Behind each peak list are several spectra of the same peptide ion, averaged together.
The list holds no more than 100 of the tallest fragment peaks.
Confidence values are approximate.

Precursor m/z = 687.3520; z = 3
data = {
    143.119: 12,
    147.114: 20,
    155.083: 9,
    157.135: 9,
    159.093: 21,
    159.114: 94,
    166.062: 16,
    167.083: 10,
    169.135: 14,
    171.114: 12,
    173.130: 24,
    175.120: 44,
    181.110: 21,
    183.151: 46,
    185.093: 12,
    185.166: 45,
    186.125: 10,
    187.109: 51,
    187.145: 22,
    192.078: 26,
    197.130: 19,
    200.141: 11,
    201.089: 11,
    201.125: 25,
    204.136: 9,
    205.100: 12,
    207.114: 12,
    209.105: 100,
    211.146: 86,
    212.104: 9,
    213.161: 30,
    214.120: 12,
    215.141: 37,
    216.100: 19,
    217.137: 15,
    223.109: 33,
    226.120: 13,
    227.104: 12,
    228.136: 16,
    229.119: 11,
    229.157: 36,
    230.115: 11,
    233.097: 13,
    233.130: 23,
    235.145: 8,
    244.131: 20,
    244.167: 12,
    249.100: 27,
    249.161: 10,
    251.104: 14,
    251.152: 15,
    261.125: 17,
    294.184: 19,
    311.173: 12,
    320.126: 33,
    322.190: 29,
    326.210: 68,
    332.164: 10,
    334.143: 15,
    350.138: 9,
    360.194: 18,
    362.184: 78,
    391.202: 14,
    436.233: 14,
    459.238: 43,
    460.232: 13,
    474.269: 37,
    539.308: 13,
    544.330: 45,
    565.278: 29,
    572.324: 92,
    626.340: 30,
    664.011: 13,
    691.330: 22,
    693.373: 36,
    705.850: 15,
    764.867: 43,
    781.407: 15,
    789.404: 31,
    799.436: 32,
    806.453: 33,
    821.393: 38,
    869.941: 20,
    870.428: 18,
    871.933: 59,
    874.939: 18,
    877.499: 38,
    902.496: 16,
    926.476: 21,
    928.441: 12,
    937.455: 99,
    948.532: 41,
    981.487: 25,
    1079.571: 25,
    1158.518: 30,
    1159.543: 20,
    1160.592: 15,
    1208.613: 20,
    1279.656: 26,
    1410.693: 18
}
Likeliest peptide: AHLNTLMAEMAALKENFR (very strong)
PTMs: none
Calculated mass: 2059.0343 Da
Explained intensity: 23%
Bonds covered: 14 of 17
Source protein: Uncharacterized HTH-type transcriptional regulator YieP (yieP, P31475)
Location: 132-149
Taxon: Escherichia coli
Order not shown by the fragments: A1-H2, T5-L6, E15-N16
Annotated peaks: y1 = 175.120 | y4 = 565.278 | y5 = 693.373 | y6 = 806.453 | y7 = 877.499 | y8 = 948.532 | y9 = 1079.571 | y10 = 1208.613 | y11 = 1279.656 | y12 = 1410.693 | y12(2+) = 705.850 | y16(2+) = 926.476 | b2 = 209.105 | b3 = 322.190 | b4 = 436.233 | b7 = 781.407 | b7(2+) = 391.202 | b9 = 981.487 | b16(2+) = 869.941 | a2 = 181.110 | int. NTLM = 460.232 | b16(2+)+i = 870.428

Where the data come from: In terms of species, the sample is from Escherichia coli. These are HCD spectra.